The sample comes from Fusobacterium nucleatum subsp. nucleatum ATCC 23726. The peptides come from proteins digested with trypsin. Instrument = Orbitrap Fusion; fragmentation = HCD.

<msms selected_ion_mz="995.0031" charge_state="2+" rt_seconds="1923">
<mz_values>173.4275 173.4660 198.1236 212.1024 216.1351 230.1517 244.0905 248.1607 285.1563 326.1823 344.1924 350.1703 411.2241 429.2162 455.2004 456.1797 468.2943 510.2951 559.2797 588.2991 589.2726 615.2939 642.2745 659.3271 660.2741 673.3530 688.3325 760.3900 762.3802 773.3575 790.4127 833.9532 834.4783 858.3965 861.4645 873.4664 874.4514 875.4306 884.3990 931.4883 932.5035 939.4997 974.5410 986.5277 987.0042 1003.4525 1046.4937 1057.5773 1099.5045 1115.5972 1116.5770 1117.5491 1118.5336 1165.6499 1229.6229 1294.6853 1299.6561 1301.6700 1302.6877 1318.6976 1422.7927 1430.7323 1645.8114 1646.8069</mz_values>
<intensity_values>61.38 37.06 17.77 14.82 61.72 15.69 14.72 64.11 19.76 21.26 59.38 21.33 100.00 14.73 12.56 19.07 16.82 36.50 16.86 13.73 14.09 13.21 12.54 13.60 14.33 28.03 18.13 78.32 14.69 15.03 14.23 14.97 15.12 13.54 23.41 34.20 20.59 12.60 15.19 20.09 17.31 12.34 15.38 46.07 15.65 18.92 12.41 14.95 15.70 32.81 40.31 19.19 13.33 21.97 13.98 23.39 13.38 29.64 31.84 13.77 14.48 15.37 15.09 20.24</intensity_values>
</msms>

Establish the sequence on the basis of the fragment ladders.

The precursor m/z of 995.0031 at charge 2+ translates to a neutral mass of 1987.992 Da.

With water plus a proton (19.018) as the starting point, the y ladder from the C-terminus reads:
y2 248.1607: +229.1429 = a gap that could be K + T
y3 411.2241: +163.0634 = Y
y4 510.2951: +99.0710 = V
y5 673.3530: +163.0579 = Y
y6 760.3900: +87.0370 = S
y7 873.4664: +113.0764 = L/I
y9 1115.5972: +242.1308 = a gap that could be E + L/I, or K + N
y10 1301.6700: +186.0728 = W
y11 1430.7323: +129.0623 = E
y13 1645.8114: +215.0791 = a gap that could be N + T, or Q + S
From the final y ion to the whole peptide (MH+): 343.19 = an unresolved gap

From a start of one proton (1.007), the b ions read from the N-terminal end:
b2 216.1351: +215.1278 = a gap that could be K + S
b3 344.1924: +128.0573 = Q
b5 559.2797: +215.0873 = a gap that could be N + T, or Q + S
b6 688.3325: +129.0528 = E
b8 1003.4525: +315.1200 = a gap that could be E + W
b10 1229.6229: +226.1704 = perhaps L/I + L/I

b 1003.4525 plus y 1115.5972 differs from the neutral mass plus two protons by 129.04 = E
b 1003.4525 plus y 873.4664 differs from the neutral mass plus two protons by 113.09 = L/I

Partial sequence: (215.1278 Da)Q(215.0873 Da)EWELLSYVY(229.1429 Da). Mass does not tell L from I, so L stands for either.

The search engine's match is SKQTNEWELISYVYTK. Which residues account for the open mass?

215.1278: SK, 215.127 by calculation
215.0873: TN, 215.091 by calculation
229.1429: TK, 229.143 by calculation
Total: 1987.989 Da calculated, 1987.992 Da from the precursor.

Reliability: very strong, 99%
Interpreted peaks: 198.1236 [b2-H2O]; 216.1351 [b2]; 230.1517 [y2-H2O]; 248.1607 [y2]; 326.1823 [b3-H2O]; 344.1924 [b3]; 350.1703 [SYV internal]; 411.2241 [y3]; 429.2162 [WEL internal]; 510.2951 [y4]; 559.2797 [b5]; 673.3530 [y5]; 688.3325 [b6]; 760.3900 [y6]; 873.4664 [y7]; 1003.4525 [b8]; 1099.5045 [b9-NH3]; 1115.5972 [y9]; 1229.6229 [b10]; 1301.6700 [y10]; 1430.7323 [y11]; 1645.8114 [y13]; 1646.8069 [y13 isotope]